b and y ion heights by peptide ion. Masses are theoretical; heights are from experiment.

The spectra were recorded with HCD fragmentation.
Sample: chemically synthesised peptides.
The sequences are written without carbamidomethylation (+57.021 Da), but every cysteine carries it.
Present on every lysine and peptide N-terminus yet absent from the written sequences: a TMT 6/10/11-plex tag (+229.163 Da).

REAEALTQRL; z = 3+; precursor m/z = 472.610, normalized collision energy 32
132.102 7 y1
193.639 14 b1++
258.161 21 b2++
293.679 14 b3++
358.200 71 b4++
393.719 29 b5++
416.262 29 y3
450.261 57 b6++
500.785 50 b7++
517.309 100 y4
564.814 29 b8++
630.393 43 y5
701.430 36 y6
786.431 7 b5
901.510 7 y8

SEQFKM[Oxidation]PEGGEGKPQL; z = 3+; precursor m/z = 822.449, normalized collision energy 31
260.160 2 y2
317.202 12 b1
357.213 48 y3
446.245 30 b2
539.818 52 b5++
574.303 19 b3
613.336 100 b6++
620.840 22 y10++
661.863 4 b7++
714.471 5 y4
721.372 15 b4
726.384 62 b8++
754.895 15 b9++
771.493 40 y5
783.405 6 b10++
847.927 29 b11++
872.987 11 y12++
900.535 9 y6
946.521 12 y13++
957.557 16 y7
1010.551 18 y14++
1014.578 67 y8
1055.066 25 b13++
1075.072 11 y15++
1078.630 11 b5
1143.621 6 y9
1225.665 11 b6
1240.673 77 y10
1387.709 9 y11
1451.760 2 b8

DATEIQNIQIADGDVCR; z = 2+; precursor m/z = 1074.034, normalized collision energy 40
175.119 100 y1
335.150 9 y2
345.197 55 b1
416.234 27 b2
434.218 80 y3
517.282 31 b3
549.245 3 y4
606.266 87 y5
646.325 86 b4
721.293 4 y6
759.409 28 b5
792.331 8 y7
887.467 25 b6
905.415 6 y8
1001.510 27 b7
1033.473 5 y9
1114.594 7 b8
1146.557 5 y10
1242.653 3 b9
1260.600 5 y11
1388.659 4 y12
1501.743 4 y13
1802.870 3 y16